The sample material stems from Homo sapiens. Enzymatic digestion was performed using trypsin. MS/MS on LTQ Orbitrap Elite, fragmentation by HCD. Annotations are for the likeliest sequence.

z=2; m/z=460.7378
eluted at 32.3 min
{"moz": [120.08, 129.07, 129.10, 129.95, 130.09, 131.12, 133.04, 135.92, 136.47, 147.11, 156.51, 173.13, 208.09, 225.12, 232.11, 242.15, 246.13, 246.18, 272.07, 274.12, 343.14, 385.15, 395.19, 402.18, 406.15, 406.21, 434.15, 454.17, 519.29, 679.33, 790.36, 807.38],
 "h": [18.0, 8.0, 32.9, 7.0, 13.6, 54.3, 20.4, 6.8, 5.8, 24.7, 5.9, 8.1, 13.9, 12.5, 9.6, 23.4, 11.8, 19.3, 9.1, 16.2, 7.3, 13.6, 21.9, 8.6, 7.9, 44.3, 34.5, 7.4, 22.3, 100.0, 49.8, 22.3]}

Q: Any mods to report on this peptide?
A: Yes, the peptide has carbamidomethylation on C3 and carbamidomethylation on C5.

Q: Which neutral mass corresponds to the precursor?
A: Taking the proton mass 1.00728 off the m/z and then multiplying by 2 gives 919.461 Da.

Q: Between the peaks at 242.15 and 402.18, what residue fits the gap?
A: Spacing 160.03 -> cysteine (C) with carbamidomethylation, residue mass 160.03.

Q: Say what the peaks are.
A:
  679.33 y5
  790.36 y6-NH3
  406.21 y3
  434.15 C(cam)LC(cam) internal
  129.10 y1-H2O
  147.11 y1
  242.15 b2
  519.29 y4
  807.38 y6
  133.04 immonium C(cam)
  246.18 y2
  274.12 C(cam)L internal
  385.15 b3-NH3
  130.09 y1-NH3
  225.12 b2-NH3
  246.13 C(cam)L-CO internal
  402.18 b3

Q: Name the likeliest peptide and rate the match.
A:
* LQC(cam)LC(cam)VK, secure

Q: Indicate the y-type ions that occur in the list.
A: y1, y2, y3, y4, y5 and y6.

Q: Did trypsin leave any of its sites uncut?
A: Count: 0.